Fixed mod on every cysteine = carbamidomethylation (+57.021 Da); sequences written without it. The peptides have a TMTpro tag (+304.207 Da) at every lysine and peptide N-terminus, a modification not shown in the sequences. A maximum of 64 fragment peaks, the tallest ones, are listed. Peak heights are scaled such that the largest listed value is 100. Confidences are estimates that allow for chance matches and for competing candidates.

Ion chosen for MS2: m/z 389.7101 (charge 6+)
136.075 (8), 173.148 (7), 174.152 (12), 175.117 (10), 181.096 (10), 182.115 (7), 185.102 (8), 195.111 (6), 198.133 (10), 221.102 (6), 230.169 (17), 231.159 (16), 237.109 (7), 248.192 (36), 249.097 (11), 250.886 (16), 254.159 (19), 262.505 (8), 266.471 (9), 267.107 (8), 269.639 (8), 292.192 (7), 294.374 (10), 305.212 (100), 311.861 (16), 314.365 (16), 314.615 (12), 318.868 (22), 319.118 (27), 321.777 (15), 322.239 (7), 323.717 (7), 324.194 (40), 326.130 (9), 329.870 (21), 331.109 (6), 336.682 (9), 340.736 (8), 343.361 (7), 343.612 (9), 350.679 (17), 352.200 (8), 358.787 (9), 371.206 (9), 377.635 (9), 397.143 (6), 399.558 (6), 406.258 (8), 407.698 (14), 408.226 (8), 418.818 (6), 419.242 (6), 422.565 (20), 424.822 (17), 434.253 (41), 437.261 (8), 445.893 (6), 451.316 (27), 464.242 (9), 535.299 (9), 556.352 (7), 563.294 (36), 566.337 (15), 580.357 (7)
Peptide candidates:
1) EEHGGLIRS[Phospho]PRHEK (near certain, 99%)
PTMs: phosphorylation on S9
Theoretical neutral mass: 2332.2298 Da
Precursor mass error: -5.5 ppm
Bond coverage: 10 of 13
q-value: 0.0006
Neutral mass: 2332.217 Da
Residues whose order the peaks leave open: I7-R8, R11-H12
Peak assignments:
451.316  y1
580.357  y2
437.261  y4^2
324.194  y5^3
434.253  b1
563.294  b2
350.679  b3^2
407.698  b5^2
464.242  b6^2
399.558  b8^3
406.258  a1
535.299  a2
305.212  cleaved tag

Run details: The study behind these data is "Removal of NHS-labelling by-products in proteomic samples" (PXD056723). Species in the dataset: Homo sapiens and Bos taurus. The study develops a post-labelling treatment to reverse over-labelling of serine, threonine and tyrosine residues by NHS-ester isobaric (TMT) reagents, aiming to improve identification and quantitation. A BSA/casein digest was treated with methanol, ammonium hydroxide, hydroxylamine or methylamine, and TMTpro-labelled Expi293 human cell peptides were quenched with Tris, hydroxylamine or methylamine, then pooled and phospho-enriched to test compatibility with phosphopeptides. The sample: strain: Expi293; material: cell line tryptic peptides; treatment: pooled quench conditions; extract: phosphopeptide enriched (Zr IMAC); pooled channels: Tris, hydroxylamine, methylamine quench. Digested with trypsin. Precursors were fragmented using HCD; instrument: Orbitrap Ascend.